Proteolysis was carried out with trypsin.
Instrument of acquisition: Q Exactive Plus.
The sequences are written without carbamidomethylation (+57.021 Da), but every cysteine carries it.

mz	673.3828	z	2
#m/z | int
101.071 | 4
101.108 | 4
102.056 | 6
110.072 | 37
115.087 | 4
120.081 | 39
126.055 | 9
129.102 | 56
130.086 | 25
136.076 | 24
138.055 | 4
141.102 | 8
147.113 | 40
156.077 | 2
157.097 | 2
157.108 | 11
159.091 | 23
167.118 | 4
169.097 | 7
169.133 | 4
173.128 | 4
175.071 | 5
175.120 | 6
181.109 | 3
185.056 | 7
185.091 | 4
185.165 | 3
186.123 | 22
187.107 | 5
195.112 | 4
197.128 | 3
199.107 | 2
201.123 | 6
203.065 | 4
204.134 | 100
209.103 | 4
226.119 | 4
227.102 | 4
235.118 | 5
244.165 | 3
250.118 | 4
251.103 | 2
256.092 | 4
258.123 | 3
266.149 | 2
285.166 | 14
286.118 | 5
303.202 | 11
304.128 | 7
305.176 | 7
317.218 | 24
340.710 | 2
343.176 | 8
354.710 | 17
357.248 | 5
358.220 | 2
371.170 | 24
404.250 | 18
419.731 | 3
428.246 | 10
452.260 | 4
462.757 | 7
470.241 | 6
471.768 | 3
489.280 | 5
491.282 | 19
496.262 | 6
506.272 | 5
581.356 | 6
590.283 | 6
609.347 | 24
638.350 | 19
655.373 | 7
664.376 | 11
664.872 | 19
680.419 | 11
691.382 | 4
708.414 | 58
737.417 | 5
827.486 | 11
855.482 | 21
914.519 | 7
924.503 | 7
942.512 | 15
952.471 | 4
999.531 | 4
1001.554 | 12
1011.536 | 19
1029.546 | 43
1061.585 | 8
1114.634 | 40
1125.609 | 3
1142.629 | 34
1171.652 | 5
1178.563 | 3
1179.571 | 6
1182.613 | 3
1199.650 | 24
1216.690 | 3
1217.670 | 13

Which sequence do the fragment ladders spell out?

The precursor has m/z 673.3828 and charge 2+, which gives a neutral mass of 1344.751 Da.

Starting from water plus a proton (19.018), the y series reads from the C-terminus:
y1 147.113: +128.095 = K
y2 204.134: +57.021 = G
y3 317.218: +113.084 = L/I
y4 404.250: +87.032 = S
y5 491.282: +87.032 = S
y6 638.350: +147.068 = F
y7 737.417: +99.067 = V
Last y ion to whole peptide (MH+): 608.34 = an unresolved gap

b series, read from the N-terminus, beginning at a proton (1.007):
b2 285.166: +284.159 = a mass that would fit Q + R
b4 496.262: +211.096 = a mass that would fit N + P
b5 609.347: +113.085 = L/I
b6 708.414: +99.067 = V
b7 855.482: +147.068 = F
b8 942.512: +87.030 = S
b9 1029.546: +87.034 = S
b10 1142.629: +113.083 = L/I
b11 1199.650: +57.021 = G
MH+ minus water minus the last b ion: 128.10 = K

Reading, N- to C-terminus: [gap 284.159][gap 211.096]LVFSSLGK (unresolved stretches are given as masses). Any L could be I.

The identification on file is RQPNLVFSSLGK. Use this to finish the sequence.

RQ weighs 284.160, for the gap of 284.159.
PN weighs 211.096, for the gap of 211.096.
Whole peptide: calculated 1344.751 Da, measured 1344.751.

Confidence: high, 99%
Ion assignments:
147.113  y1
204.134  y2
317.218  y3
404.250  y4
491.282  y5
638.350  y6
737.417  y7
285.166  b2
496.262  b4
609.347  b5
708.414  b6
354.710  b6(2+)
855.482  b7
428.246  b7(2+)
942.512  b8
1029.546  b9
1142.629  b10
1199.650  b11
129.102  y1-H2O
130.086  y1-NH3
186.123  y2-H2O
187.107  y2-NH3
1171.652  y11-H2O
691.382  b6-NH3
419.731  b7-NH3(2+)
924.503  b8-H2O
462.757  b8-H2O(2+)
1011.536  b9-H2O
506.272  b9-H2O(2+)
1125.609  b10-NH3
680.419  a6
827.486  a7
914.519  a8
1001.554  a9
1114.634  a10
664.376  p-H2O(2+)
664.872  p-NH3(2+)
173.128  internal-SL-CO
175.071  internal-SS
201.123  internal-SL
226.119  internal-QP
101.071  Q immonium
101.108  K immonium
120.081  F immonium